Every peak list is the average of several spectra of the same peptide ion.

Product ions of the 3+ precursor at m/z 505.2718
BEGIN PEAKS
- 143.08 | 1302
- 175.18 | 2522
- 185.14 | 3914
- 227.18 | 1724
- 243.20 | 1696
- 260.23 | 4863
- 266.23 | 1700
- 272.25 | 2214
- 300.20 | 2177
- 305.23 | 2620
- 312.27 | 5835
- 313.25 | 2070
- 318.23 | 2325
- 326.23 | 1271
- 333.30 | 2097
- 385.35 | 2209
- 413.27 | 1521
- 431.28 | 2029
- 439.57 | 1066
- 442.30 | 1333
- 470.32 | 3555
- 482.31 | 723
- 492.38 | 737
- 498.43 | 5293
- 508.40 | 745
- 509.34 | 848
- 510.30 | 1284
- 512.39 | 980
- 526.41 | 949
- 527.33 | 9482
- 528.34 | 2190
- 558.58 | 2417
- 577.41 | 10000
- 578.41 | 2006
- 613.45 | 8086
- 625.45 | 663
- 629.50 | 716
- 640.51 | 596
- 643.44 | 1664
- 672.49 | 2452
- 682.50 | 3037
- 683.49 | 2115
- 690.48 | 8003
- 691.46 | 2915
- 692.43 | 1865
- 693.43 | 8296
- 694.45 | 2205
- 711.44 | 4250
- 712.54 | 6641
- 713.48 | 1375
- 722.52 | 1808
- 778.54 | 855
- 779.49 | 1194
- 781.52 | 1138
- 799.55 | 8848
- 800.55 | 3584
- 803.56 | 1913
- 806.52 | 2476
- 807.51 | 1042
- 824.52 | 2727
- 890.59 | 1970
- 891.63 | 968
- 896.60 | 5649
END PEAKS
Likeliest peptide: HNAFGPSLLTSEIK
Confidence in the match: very high, 99%
PTMs: none | Theoretical neutral mass: 1512.7936 Da | Cleavages seen: 7 of 13
What each peak is: 577.41 [y(5)+]; 527.33 [b(5)+]; 693.43 [b(7)-H2O+]; 690.48 [y(6)+]; 260.23 [y(2)+]; 711.44 [b(7)+]; 470.32 [b(4)+]; 691.46 [y(6)+ isotope]; 824.52 [b(8)+]; 305.23 [b(3)-H2O+]; 806.52 [b(8)-H2O+]; 672.49 [y(6)-H2O+]; 694.45 [b(7)-H2O+ isotope]; 528.34 [b(5)+ isotope]; 578.41 [y(5)+ isotope]; 890.59 [y(8)+]; 803.56 [y(7)+]; 442.30 [a(4)+]; 510.30 [b(5)-NH3+]; 807.51 [b(8)-H2O+ isotope]; 891.63 [y(8)+ isotope]; 509.34 [b(5)-H2O+]

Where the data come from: The sample was prepared from Zea mays. Acquired with HCD fragmentation. MS2 resolution: low (0.5 m/z tolerance).